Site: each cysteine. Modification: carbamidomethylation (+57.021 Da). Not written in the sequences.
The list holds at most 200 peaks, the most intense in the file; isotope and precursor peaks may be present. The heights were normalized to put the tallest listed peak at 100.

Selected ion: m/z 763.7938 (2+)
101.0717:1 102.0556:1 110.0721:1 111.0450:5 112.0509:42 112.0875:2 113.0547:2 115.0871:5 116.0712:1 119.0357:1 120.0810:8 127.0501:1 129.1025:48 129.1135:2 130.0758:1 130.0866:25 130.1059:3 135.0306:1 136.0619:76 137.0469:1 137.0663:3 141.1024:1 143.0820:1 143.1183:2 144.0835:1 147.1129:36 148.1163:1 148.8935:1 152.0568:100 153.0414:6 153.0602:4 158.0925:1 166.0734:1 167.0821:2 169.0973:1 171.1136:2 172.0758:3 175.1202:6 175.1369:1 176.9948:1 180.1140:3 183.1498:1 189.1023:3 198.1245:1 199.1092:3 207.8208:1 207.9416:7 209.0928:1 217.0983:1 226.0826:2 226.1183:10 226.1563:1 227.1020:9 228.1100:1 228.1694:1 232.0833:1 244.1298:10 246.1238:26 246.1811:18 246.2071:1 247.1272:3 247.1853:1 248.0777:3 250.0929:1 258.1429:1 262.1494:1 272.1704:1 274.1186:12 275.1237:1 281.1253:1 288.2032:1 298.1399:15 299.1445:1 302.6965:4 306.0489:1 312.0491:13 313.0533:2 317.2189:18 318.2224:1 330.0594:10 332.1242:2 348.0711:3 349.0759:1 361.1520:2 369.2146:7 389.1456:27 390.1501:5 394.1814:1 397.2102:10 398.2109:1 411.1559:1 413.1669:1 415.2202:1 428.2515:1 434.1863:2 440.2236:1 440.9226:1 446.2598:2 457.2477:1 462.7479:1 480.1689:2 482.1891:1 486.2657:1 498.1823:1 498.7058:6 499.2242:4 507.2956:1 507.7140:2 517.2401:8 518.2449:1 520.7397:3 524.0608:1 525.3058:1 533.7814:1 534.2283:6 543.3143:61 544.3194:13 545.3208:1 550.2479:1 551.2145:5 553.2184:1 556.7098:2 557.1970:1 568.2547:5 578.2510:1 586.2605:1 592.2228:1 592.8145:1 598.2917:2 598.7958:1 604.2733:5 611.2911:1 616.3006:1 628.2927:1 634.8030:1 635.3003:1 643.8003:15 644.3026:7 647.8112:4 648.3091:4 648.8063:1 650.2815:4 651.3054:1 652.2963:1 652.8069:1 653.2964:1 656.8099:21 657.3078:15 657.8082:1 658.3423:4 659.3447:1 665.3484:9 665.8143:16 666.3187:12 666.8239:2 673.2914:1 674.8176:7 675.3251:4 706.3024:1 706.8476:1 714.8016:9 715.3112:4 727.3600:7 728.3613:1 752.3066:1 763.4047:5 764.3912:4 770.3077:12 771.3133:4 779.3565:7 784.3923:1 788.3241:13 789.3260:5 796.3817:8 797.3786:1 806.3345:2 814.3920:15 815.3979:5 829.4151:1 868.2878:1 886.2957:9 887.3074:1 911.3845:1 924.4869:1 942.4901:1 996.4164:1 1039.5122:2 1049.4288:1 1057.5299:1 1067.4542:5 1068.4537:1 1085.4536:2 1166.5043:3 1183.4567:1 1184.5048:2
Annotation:
147.1129  y1
246.1811  y2
317.2189  y3
446.2598  y4
543.3143  y5
658.3423  y6
520.7397  y9++
578.2510  y10++
129.1025  y1-H2O
130.0866  y1-NH3
228.1694  y2-H2O
428.2515  y4-H2O
525.3058  y5-H2O
727.3600  y7-H3PO4
814.3920  y8-H3PO4
942.4901  y9-H3PO4
127.0501  b2-H3PO4
274.1186  b3-H3PO4
389.1456  b4-H3PO4
517.2401  b5-H3PO4
604.2733  b6-H3PO4
886.2957  b8-H3PO4
592.2228  b11-H3PO4++
714.8016  prec-H3PO4++
298.1399  int PEA
397.2102  int PEAV
413.1669  int DPEA
102.0556  imm(E)
120.0810  imm(F)
148.1163  y1 13C
247.1853  y2 13C
275.1237  b3-H3PO4 13C
299.1445  int PEA 13C
318.2224  y3 13C
390.1501  b4-H3PO4 13C
398.2109  int PEAV 13C
518.2449  b5-H3PO4 13C
544.3194  y5 13C
545.3208  y5 13C2
659.3447  y6 13C
715.3112  prec-H3PO4++ 13C
728.3613  y7-H3PO4 13C
815.3979  y8-H3PO4 13C
887.3074  b8-H3PO4 13C
Likeliest peptide: GS(+79.97)FDKSS(+79.97)DPEAVK
Match confidence: 95%
Alternatives: GS(+79.97)FDKS(+79.97)SDPEAVK, probability 5%
The peaks do not settle the modification site.
Calculated mass: 1525.5739 Da | Neutral mass: 1525.573 Da

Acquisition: Sample species: Neurospora crassa. Conditions of this sample: strain: FGSC 2489; genotype: wild type; medium: Vogel's salts, pre-grown on 2% sucrose; treatment: glucomannodextrins; dose: 2 mM; time: 2 minute; extract: IMAC phosphopeptide enrichment. For these measurements the instrument was Q Exactive.